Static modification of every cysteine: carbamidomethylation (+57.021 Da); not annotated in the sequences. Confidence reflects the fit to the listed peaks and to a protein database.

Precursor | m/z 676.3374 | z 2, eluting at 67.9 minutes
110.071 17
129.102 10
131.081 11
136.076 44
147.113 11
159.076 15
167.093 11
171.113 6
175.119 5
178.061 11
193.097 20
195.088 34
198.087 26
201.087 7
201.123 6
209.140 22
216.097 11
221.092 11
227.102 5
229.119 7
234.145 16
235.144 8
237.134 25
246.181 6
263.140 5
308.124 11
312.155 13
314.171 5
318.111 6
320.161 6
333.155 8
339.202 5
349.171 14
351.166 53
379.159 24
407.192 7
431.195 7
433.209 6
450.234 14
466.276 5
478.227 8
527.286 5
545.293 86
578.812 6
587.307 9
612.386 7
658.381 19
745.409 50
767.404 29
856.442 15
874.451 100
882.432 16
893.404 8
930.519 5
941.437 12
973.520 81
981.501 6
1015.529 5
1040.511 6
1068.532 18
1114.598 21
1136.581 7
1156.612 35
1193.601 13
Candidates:
1) ASGYVESLPVDSK (confident, 99%)
Chemical formula: C59H94N14O22
Theoretical neutral mass: 1350.6667 Da
Mass error: -4.8 ppm
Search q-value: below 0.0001
Protein: AAA-family ATPase protein (pRL80012, Q1M9J4)
Position in protein: 59-71
Neutral mass: 1350.660 Da
Residues whose order the peaks leave open: A1-S2, P9-V10
Peaks accounted for:
* 147.113 = y1 +K
* 234.145 = y2 +S
* 349.171 = y3 +D
* 545.293 = y5 +PV
* 658.381 = y6 +L
* 745.409 = y7 +S
* 874.451 = y8 +E
* 973.520 = y9 +V
* 1136.581 = y10 +Y
* 1193.601 = y11 +G
* 159.076 = b2 +AS
* 216.097 = b3 +G
* 379.159 = b4 +Y
* 478.227 = b5 +V
* 129.102 = y1-18
* 527.286 = y5-18
* 856.442 = y8-18
* 198.087 = b3-18
* 131.081 = a2
* 351.166 = a4
* 450.234 = a5
* 193.097 = GY-28 internal
* 201.123 = SL internal
* 221.092 = GY internal
* 229.119 = VE internal
* 235.144 = YV-28 internal
* 263.140 = YV internal
* 308.124 = SGY internal
* 312.155 = PVD internal
* 320.161 = GYV internal
* 407.192 = SGYV internal
* 136.076 = immonium Y

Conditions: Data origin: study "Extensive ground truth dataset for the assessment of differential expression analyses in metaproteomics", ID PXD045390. Cleaved with trypsin. Instrument: Orbitrap Exploris 480; fragmentation: HCD.